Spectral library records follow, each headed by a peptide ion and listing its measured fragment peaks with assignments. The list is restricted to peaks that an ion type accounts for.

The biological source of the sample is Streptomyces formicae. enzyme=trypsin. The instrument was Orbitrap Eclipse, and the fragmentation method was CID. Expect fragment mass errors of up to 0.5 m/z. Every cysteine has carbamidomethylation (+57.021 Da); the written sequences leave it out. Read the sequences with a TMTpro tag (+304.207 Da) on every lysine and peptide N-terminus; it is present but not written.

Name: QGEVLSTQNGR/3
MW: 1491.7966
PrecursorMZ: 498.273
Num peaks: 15
331.64 226 y6^2+
346.10 376 y3
359.69 899 b4^2+
388.20 418 y7^2+
416.19 999 b5^2+
459.73 469 b6^2+
473.28 490 b2-NH3
492.26 661 precursor-H2O^3+
575.26 385 y5
619.34 377 b3
662.35 784 y6
663.28 187 y6 isotope
718.38 764 b4
775.50 362 y7
831.52 274 b5
Probability correct: 99%

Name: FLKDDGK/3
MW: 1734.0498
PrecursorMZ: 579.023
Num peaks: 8
451.34 167 y1
499.54 114 b3^2+
508.34 747 y2
556.83 676 b4^2+
614.42 999 b5^2+
623.37 288 y3
642.52 214 y6^2+
738.49 135 y4
Probability correct: 99%

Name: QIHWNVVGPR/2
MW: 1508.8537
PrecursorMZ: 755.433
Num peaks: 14
433.25 691 b1
527.37 162 y5
541.79 216 b6^2+
546.38 440 b2
591.33 159 b7^2+
641.33 327 y6
683.49 376 b3
746.40 379 precursor-H2O^2+
827.48 485 y7
869.50 162 b4
964.52 999 y8
1077.57 770 y9
1082.59 243 b6
1181.61 351 b7
Probability correct: 99%

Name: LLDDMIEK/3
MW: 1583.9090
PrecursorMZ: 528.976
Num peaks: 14
290.65 76 y2^2+
347.26 151 y3^2+
447.21 144 b5^2+
451.33 538 y1
452.29 152 y1 isotope
503.78 952 b6^2+
562.30 53 y2-H2O
568.26 320 b7^2+
580.36 999 y2
581.34 466 y2 isotope
693.38 42 y3
761.41 83 b4
892.50 363 b5
1005.62 38 b6
Probability correct: 95%

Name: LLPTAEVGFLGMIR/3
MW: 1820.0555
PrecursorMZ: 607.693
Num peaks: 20
288.16 112 y2
419.26 245 y3
465.27 541 b6^2+
476.27 999 y4
477.31 166 y4 isotope
514.87 737 b7^2+
531.41 161 b2
543.33 735 b8^2+
589.32 222 y5
616.87 492 b9^2+
673.41 994 b10^2+
701.91 368 b11^2+
702.47 437 y13^2+
729.37 189 b4
736.40 216 y6
767.42 181 b12^2+
793.43 734 y7
794.41 250 y7 isotope
823.93 138 b13^2+
929.52 196 b6
Probability correct: 99%